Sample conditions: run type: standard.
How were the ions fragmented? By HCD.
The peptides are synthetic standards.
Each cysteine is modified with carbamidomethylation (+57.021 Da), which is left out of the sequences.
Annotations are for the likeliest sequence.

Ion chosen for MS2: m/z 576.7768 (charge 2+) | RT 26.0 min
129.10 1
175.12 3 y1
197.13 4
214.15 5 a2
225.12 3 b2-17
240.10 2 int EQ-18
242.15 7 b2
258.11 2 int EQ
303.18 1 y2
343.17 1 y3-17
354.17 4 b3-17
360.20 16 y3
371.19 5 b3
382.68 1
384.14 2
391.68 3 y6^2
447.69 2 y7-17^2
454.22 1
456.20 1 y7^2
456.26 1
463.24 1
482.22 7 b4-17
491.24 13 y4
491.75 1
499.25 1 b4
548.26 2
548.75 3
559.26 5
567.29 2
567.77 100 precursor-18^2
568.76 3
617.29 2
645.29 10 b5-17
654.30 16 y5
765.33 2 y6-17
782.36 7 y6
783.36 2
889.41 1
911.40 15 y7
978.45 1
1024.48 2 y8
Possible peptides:
- QLEQYMGQR (prob. 0.99)
Monoisotopic mass: 1151.5393 Da
Bonds covered: 8 of 8